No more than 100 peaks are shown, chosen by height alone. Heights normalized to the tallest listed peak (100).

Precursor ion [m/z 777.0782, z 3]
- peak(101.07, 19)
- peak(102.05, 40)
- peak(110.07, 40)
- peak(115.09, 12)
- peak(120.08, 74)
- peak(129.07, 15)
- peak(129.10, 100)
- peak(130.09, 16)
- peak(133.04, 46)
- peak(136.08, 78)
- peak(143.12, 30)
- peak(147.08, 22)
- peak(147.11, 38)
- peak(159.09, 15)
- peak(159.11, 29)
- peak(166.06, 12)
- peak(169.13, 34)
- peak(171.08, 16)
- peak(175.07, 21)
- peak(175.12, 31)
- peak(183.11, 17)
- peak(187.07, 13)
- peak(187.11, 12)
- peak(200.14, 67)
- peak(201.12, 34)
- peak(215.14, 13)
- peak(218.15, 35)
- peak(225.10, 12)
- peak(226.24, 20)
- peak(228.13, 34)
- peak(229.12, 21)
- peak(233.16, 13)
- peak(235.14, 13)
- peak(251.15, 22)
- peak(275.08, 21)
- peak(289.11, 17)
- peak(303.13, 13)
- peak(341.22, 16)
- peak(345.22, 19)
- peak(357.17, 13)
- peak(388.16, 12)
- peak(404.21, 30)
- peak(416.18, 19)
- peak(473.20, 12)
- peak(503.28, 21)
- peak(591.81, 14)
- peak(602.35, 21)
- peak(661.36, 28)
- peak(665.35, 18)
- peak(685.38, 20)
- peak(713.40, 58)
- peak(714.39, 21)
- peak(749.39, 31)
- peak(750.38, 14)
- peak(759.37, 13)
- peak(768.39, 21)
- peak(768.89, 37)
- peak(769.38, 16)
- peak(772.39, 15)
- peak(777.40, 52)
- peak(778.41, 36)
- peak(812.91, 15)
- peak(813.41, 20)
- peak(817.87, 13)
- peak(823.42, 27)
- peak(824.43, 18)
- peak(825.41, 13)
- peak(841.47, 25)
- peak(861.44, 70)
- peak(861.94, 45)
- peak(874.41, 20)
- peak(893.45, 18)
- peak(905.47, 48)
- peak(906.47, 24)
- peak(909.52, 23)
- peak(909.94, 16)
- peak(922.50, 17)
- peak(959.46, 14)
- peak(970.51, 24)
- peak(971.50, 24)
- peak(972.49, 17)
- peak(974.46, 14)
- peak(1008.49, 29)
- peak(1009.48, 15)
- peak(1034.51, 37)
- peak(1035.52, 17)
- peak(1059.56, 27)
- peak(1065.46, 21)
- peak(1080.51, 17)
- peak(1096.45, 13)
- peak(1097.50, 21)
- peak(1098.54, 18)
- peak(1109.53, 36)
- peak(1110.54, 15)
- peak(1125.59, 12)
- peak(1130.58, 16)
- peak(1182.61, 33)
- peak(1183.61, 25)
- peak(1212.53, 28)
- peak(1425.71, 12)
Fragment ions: 147.11 y1 +K, 218.15 y2 +A, 404.21 y4 +AD, 503.28 y5 +V, 602.35 y6 +V, 749.39 y7 +M[+15.9949], 905.47 y9 +GV, 1034.51 y10 +E, 713.40 b6, 909.52 b8 +PV, 1125.59 b10 +TD, 1182.61 b11 +G, 591.81 b11^2, 129.10 y1-18, 130.09 y1-17, 200.14 y2-18, 201.12 y2-17, 685.38 y7-64, 841.47 y9-64, 970.51 y10-64, 1130.58 y11-17, 102.05 immonium E, 133.04 immonium C(cam), 714.39 b6 13C, 906.47 y9 13C, 1035.52 y10 13C, 1183.61 b11 13C
Peptide call: KPLTIC[+57.0215]PVTDGLEGVM[+15.9949]VVADAK
Estimated confidence: almost certain, 99%
Other possibilities: -
PTMs: carbamidomethylation on C6 and oxidation on M16
Error: +2.5 ppm
Intensity explained: 35%
Bonds covered: 12 of 21
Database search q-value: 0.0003
Observed mass: 2328.213 Da
Order taken from the database: K1-C6, P7-V8, T9-D10, G14-V15, A19-D20

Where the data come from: Digestion of the proteins employed trypsin. The instrument used was Orbitrap Exploris 480.